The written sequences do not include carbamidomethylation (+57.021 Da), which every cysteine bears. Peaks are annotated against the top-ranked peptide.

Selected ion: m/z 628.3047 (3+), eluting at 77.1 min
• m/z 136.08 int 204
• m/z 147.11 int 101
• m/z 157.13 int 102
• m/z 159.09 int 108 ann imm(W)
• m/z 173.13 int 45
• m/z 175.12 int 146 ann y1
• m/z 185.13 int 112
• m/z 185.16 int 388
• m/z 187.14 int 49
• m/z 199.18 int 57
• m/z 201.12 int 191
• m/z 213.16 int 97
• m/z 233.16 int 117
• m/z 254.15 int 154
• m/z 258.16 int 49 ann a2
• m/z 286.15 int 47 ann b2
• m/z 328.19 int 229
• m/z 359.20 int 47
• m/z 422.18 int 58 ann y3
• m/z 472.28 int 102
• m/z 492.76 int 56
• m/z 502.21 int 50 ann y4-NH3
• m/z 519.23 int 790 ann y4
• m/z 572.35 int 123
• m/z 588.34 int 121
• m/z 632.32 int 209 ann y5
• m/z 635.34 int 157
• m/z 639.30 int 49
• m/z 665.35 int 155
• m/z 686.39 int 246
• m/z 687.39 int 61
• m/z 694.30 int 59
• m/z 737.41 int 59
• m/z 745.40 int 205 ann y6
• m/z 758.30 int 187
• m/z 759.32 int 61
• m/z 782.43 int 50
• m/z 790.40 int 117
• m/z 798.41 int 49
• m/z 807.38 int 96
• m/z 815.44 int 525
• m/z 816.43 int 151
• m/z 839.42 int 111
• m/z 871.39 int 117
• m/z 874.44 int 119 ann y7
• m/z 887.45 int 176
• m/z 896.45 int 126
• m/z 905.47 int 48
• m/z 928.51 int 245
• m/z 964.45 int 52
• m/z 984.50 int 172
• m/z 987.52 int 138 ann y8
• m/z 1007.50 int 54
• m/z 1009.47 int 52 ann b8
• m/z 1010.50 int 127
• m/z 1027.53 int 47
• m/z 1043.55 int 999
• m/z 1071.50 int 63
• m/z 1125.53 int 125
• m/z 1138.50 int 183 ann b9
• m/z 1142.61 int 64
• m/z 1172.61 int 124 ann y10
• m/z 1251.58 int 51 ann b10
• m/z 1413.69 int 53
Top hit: VWQCHGQLEIIPCSR
ID confidence: 0.99
Mods: only the fixed ones
Elemental formula: C81H127N25O23S2
Backbone bonds with an ion: 9 of 14
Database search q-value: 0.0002
Taxon: Mytilus edulis
Neutral mass: 1881.892 Da
Order taken from the database: V1-W2, Q3-H5, G6-Q7, C13-S14
Another precursor seems to contribute: LVDIENGQVLR, 2+, precursor 628.35. Ions: b2 (213.16); b3 (328.19); y5 (572.35); y6 (686.39); y7 (815.44); y8 (928.51); y9 (1043.55); y10 (1142.61)

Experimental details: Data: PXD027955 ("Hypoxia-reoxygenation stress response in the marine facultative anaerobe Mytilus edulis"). Organism of origin: Mytilus edulis. For digestion, trypsin was used. For these measurements the instrument was Q Exactive.